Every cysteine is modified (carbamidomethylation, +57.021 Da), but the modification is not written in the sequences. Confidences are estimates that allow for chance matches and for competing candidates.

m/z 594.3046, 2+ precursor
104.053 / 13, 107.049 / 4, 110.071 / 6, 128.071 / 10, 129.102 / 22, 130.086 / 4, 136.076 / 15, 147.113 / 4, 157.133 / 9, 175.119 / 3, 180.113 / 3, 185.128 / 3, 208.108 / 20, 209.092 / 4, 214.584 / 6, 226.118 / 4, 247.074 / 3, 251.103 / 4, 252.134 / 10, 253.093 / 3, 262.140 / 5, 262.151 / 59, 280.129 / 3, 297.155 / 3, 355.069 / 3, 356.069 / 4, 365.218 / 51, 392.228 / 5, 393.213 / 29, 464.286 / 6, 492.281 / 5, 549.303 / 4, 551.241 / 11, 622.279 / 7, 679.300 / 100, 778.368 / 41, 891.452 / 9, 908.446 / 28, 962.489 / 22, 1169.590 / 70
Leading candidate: QPALVGASSDSR
Posterior probability: 99%
Other candidates: none found
Chemical formula: C48H82N16O19 | Precursor error: +0.4 ppm | Backbone bonds with an ion: 8 of 11 | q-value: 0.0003 | Species: Synechocystis sp. | Neutral mass: 1186.595 Da | Residues whose order the peaks leave open: Q1-P2, S8-D10
What each peak is:
157.133,internal AL-CO
175.119,y1
185.128,internal AL
208.108,b2-H2O
209.092,b2-NH3
226.118,b2
262.151,y2
280.129,b3-NH3
297.155,b3
392.228,b4-H2O
393.213,b4-NH3
492.281,b5-NH3
549.303,b6-NH3
551.241,y5
622.279,y6
679.300,y7
778.368,y8
891.452,y9
908.446,b10-H2O
962.489,y10

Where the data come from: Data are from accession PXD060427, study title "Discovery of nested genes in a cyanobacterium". Sample origin: Synechocystis sp. PCC 6803. Conditions of this sample: strain: PCC 6803; material: cells; genotype: wild type with plasmid pVZ322S expressing Slr1079-3xFLAG; treatment: bait: Slr1079-3xFLAG; time: 24 h after rhamnose induction; medium: CD medium (high-density cultivation); extract: anti-FLAG co-immunoprecipitation eluate. The sample was digested using trypsin. Data were collected on Q Exactive HF. Where isotope peaks gave a fragment's charge, it was converted to its singly charged m/z.